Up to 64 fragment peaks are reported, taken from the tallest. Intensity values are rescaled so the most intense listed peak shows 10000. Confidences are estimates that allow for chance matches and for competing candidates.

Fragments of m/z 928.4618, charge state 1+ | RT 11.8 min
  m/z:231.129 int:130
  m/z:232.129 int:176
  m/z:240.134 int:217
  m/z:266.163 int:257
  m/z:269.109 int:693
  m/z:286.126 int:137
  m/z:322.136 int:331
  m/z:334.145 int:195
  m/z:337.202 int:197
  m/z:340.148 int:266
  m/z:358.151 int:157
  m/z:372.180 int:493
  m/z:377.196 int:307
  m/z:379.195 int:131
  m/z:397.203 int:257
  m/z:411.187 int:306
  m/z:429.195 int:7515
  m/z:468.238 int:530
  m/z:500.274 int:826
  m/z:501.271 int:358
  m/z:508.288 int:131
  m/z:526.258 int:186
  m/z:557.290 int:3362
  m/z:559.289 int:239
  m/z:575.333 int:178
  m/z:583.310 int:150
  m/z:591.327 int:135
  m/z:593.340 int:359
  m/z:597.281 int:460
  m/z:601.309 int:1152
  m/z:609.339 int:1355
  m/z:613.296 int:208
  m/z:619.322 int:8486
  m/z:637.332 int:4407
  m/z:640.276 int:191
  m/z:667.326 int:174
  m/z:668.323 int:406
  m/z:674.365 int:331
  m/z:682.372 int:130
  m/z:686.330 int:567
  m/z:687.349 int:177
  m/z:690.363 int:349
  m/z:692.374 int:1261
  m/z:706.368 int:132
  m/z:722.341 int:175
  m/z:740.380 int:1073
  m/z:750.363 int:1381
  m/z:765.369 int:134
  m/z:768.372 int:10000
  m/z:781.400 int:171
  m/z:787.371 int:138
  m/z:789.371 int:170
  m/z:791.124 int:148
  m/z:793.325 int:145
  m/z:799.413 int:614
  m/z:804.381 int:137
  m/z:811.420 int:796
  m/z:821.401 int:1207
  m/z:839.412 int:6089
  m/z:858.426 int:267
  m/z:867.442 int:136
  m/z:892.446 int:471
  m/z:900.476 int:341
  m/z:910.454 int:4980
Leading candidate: ELEKHMAA
Match confidence: 99%
PTMs: none; Molecular formula: C39H65N11O13S; Mass error: +6.6 ppm; Explained intensity: 85%; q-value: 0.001; From protein: Ribosome-binding protein 1 (RRBP1, Q9P2E9); Protein positions: 1204-1211; Organism: Homo sapiens
Fragment ions:
  m/z:231.129 int:130 ann:?
  m/z:232.129 int:176 ann:?
  m/z:240.134 int:217 ann:?
  m/z:266.163 int:257 ann:int KH
  m/z:269.109 int:693 ann:int HM
  m/z:286.126 int:137 ann:?
  m/z:322.136 int:331 ann:?
  m/z:334.145 int:195 ann:?
  m/z:337.202 int:197 ann:?
  m/z:340.148 int:266 ann:int HMA
  m/z:358.151 int:157 ann:?
  m/z:372.180 int:493 ann:b3
  m/z:377.196 int:307 ann:?
  m/z:379.195 int:131 ann:?
  m/z:397.203 int:257 ann:int KHM
  m/z:411.187 int:306 ann:y4-18
  m/z:429.195 int:7515 ann:y4
  m/z:468.238 int:530 ann:int KHMA
  m/z:500.274 int:826 ann:b4
  m/z:501.271 int:358 ann:b4 isotope
  m/z:508.288 int:131 ann:int LEKH
  m/z:526.258 int:186 ann:?
  m/z:557.290 int:3362 ann:y5
  m/z:559.289 int:239 ann:?
  m/z:575.333 int:178 ann:?
  m/z:583.310 int:150 ann:?
  m/z:591.327 int:135 ann:?
  m/z:593.340 int:359 ann:?
  m/z:597.281 int:460 ann:?
  m/z:601.309 int:1152 ann:?
  m/z:609.339 int:1355 ann:a5
  m/z:613.296 int:208 ann:?
  m/z:619.322 int:8486 ann:b5-18
  m/z:637.332 int:4407 ann:b5
  m/z:640.276 int:191 ann:?
  m/z:667.326 int:174 ann:?
  m/z:668.323 int:406 ann:y6-18
  m/z:674.365 int:331 ann:?
  m/z:682.372 int:130 ann:?
  m/z:686.330 int:567 ann:y6
  m/z:687.349 int:177 ann:?
  m/z:690.363 int:349 ann:?
  m/z:692.374 int:1261 ann:?
  m/z:706.368 int:132 ann:?
  m/z:722.341 int:175 ann:?
  m/z:740.380 int:1073 ann:a6
  m/z:750.363 int:1381 ann:b6-18
  m/z:765.369 int:134 ann:?
  m/z:768.372 int:10000 ann:b6
  m/z:781.400 int:171 ann:y7-18
  m/z:787.371 int:138 ann:?
  m/z:789.371 int:170 ann:?
  m/z:791.124 int:148 ann:?
  m/z:793.325 int:145 ann:?
  m/z:799.413 int:614 ann:y7
  m/z:804.381 int:137 ann:?
  m/z:811.420 int:796 ann:a7
  m/z:821.401 int:1207 ann:b7-18
  m/z:839.412 int:6089 ann:b7
  m/z:858.426 int:267 ann:?
  m/z:867.442 int:136 ann:?
  m/z:892.446 int:471 ann:?
  m/z:900.476 int:341 ann:?
  m/z:910.454 int:4980 ann:p-18

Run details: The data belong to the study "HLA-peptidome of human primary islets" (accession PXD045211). This sample is of Homo sapiens origin. The sample: material: pancreatic islets; clinical group: non-diabetic donor; treatment: none (untreated); extract: HLA class I-bound peptides (W6/32 immunoprecipitation). Protease treatment was omitted before the peptides were measured. Note that the instrument was timsTOF SCP.